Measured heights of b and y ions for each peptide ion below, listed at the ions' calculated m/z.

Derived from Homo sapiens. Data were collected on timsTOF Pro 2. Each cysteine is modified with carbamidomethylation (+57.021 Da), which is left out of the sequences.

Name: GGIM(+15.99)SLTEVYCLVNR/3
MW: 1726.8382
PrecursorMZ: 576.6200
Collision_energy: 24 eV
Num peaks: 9
412.708 71 y_6^2
526.763 49 y_8^2
577.287 100 y_9^2
676.333 54 b_7
677.345 59 y_11^2
750.863 55 y_12^2
824.408 38 y_6
904.444 53 b_9
1052.519 49 y_8

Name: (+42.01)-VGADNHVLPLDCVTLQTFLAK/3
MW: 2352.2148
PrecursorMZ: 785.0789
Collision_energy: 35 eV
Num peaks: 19
331.234 58 y_3
478.302 60 y_4
529.785 69 b_10^2
579.350 39 y_5
667.314 58 b_12^2
707.409 52 y_6
753.405 62 y_13^2
767.372 46 b_14^2
809.947 100 y_14^2
820.493 83 y_7
887.943 69 b_16^2
921.540 31 y_8
938.467 96 b_17^2
985.032 71 y_17^2
1020.609 45 y_9
1068.543 36 b_19^2
1180.639 49 y_10
1295.666 52 y_11
1505.803 8 y_13

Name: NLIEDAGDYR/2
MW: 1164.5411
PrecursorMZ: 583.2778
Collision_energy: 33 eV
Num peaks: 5
338.182 79 y_2
581.268 44 y_5
696.295 100 y_6
825.337 57 y_7
938.421 52 y_8

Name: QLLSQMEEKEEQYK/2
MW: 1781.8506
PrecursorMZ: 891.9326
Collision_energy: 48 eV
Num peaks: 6
567.277 71 y_4
696.320 47 y_5
953.457 69 y_7
1082.500 100 y_8
1213.541 84 y_9
1541.715 63 y_12

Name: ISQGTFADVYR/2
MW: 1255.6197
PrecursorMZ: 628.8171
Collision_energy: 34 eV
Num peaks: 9
437.251 18 y_3
552.278 61 y_4
623.315 100 y_5
770.383 67 y_6
871.431 21 y_7
919.452 44 b_9
928.452 42 y_8
1056.511 34 y_9
1143.543 67 y_10

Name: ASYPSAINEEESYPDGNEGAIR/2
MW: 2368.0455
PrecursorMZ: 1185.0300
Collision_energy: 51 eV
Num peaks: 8
506.225 93 b_5
577.262 96 b_6
690.346 85 b_7
716.369 81 y_7
804.389 55 b_8
928.448 78 y_9
933.431 100 b_9
1091.512 51 y_10

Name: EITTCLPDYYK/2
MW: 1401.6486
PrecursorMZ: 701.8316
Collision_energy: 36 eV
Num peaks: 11
310.176 39 y_2
445.229 49 b_4
473.239 36 y_3
588.266 52 y_4
685.319 100 y_5
798.403 46 y_6
958.434 49 y_7
1059.482 100 y_8
1093.487 45 b_9
1160.529 39 y_9
1273.613 16 y_10

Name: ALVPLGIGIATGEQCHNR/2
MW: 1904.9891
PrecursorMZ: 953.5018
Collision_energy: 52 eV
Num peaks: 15
381.250 72 b_4
426.221 71 y_3
551.355 100 b_6
586.251 86 y_4
664.439 48 b_7
714.310 49 y_5
900.374 37 y_7
905.582 17 b_10
1001.422 57 y_8
1072.459 59 y_9
1185.543 40 y_10
1242.564 17 y_11
1412.670 34 y_13
1525.754 30 y_14
1622.807 13 y_15

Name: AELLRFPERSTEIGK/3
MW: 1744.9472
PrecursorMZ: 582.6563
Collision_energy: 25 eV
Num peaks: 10
201.087 20 b_2
314.171 42 b_3
427.255 39 b_4
582.306 32 y_10^2
660.357 100 y_11^2
715.375 15 b_12^2
716.899 21 y_12^2
773.441 17 y_13^2
790.442 33 y_7
837.962 20 y_14^2